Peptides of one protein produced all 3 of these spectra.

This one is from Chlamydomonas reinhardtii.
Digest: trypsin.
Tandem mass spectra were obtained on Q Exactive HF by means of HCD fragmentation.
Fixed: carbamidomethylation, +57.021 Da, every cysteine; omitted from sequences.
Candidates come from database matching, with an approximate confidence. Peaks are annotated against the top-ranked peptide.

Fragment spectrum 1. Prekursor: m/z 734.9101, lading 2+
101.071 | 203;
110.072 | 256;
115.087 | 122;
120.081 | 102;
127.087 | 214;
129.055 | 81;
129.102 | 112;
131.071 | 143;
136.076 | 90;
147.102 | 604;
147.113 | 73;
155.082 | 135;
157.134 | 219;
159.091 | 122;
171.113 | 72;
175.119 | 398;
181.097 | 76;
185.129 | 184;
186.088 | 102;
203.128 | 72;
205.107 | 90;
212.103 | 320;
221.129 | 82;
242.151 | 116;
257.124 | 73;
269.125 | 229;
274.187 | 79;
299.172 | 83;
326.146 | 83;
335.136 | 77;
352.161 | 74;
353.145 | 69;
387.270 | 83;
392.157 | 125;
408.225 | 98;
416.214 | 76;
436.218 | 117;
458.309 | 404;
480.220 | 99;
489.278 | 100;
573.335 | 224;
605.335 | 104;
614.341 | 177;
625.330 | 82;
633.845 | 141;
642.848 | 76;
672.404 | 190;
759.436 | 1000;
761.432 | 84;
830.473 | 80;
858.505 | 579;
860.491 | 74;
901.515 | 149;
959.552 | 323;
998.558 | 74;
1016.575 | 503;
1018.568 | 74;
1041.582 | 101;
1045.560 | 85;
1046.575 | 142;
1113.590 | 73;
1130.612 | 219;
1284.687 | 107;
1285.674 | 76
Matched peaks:
y7	759.436
y8	858.505
y10	1016.575
y4	458.309
y1	175.119
y9	959.552
PN internal	212.103
GPN internal	269.125
y5	573.335
a2	157.134
y11	1130.612
GP-CO internal	127.087
y6	672.404
b2	185.129
y12 2+	614.341
y13-H2O 2+	633.845
GP internal	155.082
b5-NH3	436.218
b3	242.151
y13	1284.687
y12-H2O 2+	605.335
GPNG internal	326.146
y3	387.270
y2	274.187
y13 2+	642.848
y10-H2O	998.558
y11-NH3	1113.590
Sequences that fit:
1) LAGPNGTVSVDALVR | firm, 99%

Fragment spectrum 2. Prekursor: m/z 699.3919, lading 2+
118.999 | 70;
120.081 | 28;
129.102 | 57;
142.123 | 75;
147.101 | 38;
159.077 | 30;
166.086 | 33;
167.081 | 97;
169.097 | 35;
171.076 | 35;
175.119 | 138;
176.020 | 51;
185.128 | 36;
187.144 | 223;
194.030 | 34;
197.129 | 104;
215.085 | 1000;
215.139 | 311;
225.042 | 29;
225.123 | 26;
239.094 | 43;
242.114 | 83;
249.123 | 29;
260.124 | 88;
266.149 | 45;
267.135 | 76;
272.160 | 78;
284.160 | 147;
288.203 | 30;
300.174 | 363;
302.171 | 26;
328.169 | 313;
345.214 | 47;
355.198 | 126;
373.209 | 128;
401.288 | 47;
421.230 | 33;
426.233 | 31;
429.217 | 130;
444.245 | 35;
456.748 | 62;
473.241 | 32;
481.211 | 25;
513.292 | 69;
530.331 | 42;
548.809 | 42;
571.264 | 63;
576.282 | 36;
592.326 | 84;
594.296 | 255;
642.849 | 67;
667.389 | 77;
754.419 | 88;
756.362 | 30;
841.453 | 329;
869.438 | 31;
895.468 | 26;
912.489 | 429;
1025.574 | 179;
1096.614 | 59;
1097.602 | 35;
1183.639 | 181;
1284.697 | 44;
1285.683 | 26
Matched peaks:
y8	912.489
y7	841.453
b2	215.139
a2	187.144
y11	1183.639
y9	1025.574
b3-H2O	284.160
y1	175.119
b4	373.209
b4-H2O	355.198
b2-H2O	197.129
TSA internal	260.124
y6	754.419
y11 2+	592.326
TSA-H2O internal	242.114
SAL internal	272.160
y5	667.389
y9 2+	513.292
y12 2+	642.849
y8 2+	456.748
y10	1096.614
y3	401.288
a4	345.214
y12	1284.697
y10 2+	548.809
y4	530.331
AL internal	185.128
y7 2+	421.230
SA internal	159.077
y2	288.203
y8-NH3	895.468
b3	302.171
Sequences that fit:
1) ITSALASSHEILR | firm, 99%

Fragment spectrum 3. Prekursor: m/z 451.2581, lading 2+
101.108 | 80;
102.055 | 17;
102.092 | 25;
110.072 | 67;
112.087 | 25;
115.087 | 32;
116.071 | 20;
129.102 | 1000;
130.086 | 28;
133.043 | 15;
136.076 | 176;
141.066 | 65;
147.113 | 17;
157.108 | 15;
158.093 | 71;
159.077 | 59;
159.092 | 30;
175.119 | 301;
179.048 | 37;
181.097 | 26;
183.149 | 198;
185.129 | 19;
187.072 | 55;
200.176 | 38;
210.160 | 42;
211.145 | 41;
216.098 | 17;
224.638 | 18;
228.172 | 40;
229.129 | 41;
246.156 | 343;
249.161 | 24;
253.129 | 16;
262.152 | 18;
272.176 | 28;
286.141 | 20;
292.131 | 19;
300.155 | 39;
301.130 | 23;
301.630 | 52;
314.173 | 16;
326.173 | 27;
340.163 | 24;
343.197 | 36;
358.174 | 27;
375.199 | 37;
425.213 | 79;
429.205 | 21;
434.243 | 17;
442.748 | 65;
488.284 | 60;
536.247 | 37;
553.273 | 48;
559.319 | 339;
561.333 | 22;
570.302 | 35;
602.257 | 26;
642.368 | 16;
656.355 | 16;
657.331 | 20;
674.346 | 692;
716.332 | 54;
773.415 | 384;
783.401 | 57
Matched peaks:
y6	674.346
y7	773.415
y2	246.156
y5	559.319
y1	175.119
a1	101.108
y1-NH3	158.093
prec-NH3 2+	442.748
y4	488.284
DA-CO internal	159.077
DA internal	187.072
b2-H2O	210.160
b2-NH3	211.145
y2-NH3	229.129
b2	228.172
DAL internal	300.155
a2	200.176
y3	375.199
b3	343.197
y3-NH3	358.174
b3-NH3	326.173
imm R-NH3	112.087
VDA internal	286.141
AL internal	185.129
imm E	102.055
ALE internal	314.173
b6	656.355
y1-H2O	157.108
Sequences that fit:
1) KVDALEAR | firm, 99%

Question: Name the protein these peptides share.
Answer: Flagellar associated protein (CHLRE_03g171900v5, A0A2K3DX53).

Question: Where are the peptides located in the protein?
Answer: KVDALEAR (192-199), ITSALASSHEILR (334-346), LAGPNGTVSVDALVR (515-529).

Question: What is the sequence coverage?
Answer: 36 of 535 residues (7%).